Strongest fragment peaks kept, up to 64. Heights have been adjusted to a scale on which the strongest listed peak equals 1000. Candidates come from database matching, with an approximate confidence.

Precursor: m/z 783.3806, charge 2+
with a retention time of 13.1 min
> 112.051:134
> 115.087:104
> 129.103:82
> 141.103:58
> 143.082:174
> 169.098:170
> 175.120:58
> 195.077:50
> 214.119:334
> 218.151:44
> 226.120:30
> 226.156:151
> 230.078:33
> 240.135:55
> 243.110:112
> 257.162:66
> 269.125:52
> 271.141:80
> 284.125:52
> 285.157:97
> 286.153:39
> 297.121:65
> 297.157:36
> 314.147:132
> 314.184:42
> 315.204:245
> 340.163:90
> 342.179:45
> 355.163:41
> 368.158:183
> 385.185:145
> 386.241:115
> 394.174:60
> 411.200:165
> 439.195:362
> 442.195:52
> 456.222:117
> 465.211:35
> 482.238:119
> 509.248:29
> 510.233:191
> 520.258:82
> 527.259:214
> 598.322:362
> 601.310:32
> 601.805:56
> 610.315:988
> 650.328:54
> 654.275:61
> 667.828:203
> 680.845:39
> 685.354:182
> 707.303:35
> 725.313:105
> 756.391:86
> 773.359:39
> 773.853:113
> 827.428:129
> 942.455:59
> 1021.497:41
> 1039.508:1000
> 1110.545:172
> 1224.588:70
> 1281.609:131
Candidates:
1. AAAAGNAPDAASPDAPKA | high, 99%
Modifications: none; Calculated mass: 1564.7481 Da; Mass error: -1.0 ppm; Share of listed intensity explained: 66%; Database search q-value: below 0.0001; Observed mass: 1564.747 Da; Order not shown by the fragments: P13-D14, K17-A18
Ion assignments: 115.09 [a2], 141.10 [int(AP-CO)], 143.08 [b2], 169.10 [int(AP)], 214.12 [b3], 218.15 [y2], 226.16 [int(PK)], 243.11 [int(AGN)], 257.16 [a4], 271.14 [int(AAAG)], 284.13 [int(APD)], 285.16 [b4], 314.15 [int(AAGN)], 314.18 [a5], 315.20 [y3], 340.16 [int(GNAP)], 342.18 [b5], 355.16 [int(APDA)], 386.24 [y4], 439.20 [b6-NH3], 442.20 [int(PDAAS)], 456.22 [b6], 509.25 [b7-H2O], 510.23 [b7-NH3], 520.26 [y11++], 527.26 [b7], 598.32 [y6], 667.83 [y15-H2O++], 685.35 [y7], 756.39 [y8], 827.43 [y9], 942.46 [y10], 1021.50 [y11-H2O], 1039.51 [y11], 1110.55 [y12], 1224.59 [y13], 1281.61 [y14]

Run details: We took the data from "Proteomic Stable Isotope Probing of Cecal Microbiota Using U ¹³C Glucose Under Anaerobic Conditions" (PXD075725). Proteins extracted from anaerobic cultures, FASP trypsin digestion (30 kDa filters), desalted; 1 µg peptides on XSelect CSH C18 nanoLC, 90 min gradient, Orbitrap Fusion DDA, HCD MS2 at 30,000 resolution, 5 m/z isolation window. Sample details: organism: mouse cecal microbiota; treatment: 100% U-13C glucose labelling; medium: deoxygenated M9 medium with 0.3 g/L sodium thioglycolate; setting: anaerobic incubation. The protease here was trypsin. The measurements used Orbitrap Fusion Lumos as the mass spectrometer and HCD for fragmentation.